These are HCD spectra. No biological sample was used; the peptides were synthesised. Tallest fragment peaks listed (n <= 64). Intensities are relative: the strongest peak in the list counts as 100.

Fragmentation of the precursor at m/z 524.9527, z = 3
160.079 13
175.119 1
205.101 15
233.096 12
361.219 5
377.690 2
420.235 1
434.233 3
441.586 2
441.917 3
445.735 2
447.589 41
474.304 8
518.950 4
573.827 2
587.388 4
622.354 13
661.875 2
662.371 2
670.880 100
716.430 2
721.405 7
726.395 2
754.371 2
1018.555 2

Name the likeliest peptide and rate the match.
#1 MTPPKSSQELLSVR | firm, 99%

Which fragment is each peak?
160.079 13 unknown
175.119 1 y1
205.101 15 a2
233.096 12 b2
361.219 5 y3
377.690 2 unknown
420.235 1 unknown
434.233 3 unknown
441.586 2 unknown
441.917 3 unknown
445.735 2 unknown
447.589 41 y12^3
474.304 8 y4
518.950 4 precursor-18^3
573.827 2 y10^2
587.388 4 y5
622.354 13 y11^2
661.875 2 y12-18^2
662.371 2 y12-17^2
670.880 100 y12^2
716.430 2 y6
721.405 7 y13^2
726.395 2 unknown
754.371 2 unknown
1018.555 2 y9